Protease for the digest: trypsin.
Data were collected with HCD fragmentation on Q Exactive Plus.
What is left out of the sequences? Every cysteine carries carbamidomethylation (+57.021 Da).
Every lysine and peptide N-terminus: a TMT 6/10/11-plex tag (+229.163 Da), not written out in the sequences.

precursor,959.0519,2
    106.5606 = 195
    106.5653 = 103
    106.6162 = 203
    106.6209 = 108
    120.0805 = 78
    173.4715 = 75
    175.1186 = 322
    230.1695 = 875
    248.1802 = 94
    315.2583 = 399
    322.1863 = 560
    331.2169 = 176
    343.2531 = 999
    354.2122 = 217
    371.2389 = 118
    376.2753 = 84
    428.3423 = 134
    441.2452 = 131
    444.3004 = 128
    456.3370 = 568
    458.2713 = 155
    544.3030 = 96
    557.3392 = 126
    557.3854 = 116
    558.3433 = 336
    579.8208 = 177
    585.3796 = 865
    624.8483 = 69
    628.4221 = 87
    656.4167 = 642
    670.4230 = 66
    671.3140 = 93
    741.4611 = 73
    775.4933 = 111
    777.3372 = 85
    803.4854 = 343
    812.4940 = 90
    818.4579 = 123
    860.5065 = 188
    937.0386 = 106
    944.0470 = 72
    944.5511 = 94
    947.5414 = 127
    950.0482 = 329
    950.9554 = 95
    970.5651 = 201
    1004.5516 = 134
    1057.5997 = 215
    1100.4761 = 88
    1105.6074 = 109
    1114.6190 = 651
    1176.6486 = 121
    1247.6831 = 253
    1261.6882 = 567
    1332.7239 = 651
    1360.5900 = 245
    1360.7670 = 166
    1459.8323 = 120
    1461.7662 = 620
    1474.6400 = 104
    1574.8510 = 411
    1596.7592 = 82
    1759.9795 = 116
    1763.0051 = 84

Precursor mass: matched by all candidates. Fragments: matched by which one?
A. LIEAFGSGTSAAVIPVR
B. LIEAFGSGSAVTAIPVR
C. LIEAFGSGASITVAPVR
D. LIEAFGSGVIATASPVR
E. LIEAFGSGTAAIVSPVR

Select E (LIEAFGSGTAAIVSPVR). In terms of matched b and y ions, the counts are 19 for A, 17 for B, 17 for C, 19 for D and 27 for E.

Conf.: 99%
Assigned peaks: {"y1": 175.1186, "y3": 371.2389, "y4": 458.2713, "y5": 557.3392, "y6": 670.4230, "y7": 741.4611, "y8": 812.4940, "y10": 970.5651, "y11": 1057.5997, "y12": 1114.6190, "y13": 1261.6882, "y14": 1332.7239, "y15": 1461.7662, "y16": 1574.8510, "b1": 343.2531, "b2": 456.3370, "b3": 585.3796, "b4": 656.4167, "b5": 803.4854, "b6": 860.5065, "b7": 947.5414, "b8": 1004.5516, "b9": 1105.6074, "b10": 1176.6486, "b11": 1247.6831, "b12": 1360.7670, "b13": 1459.8323, "y3-NH3": 354.2122, "y4-NH3": 441.2452, "a1": 315.2583, "a2": 428.3423, "a3": 557.3854, "a4": 628.4221, "a5": 775.4933, "precursor-H2O²⁺": 950.0482, "imm F": 120.0805, "tag ion": 230.1695}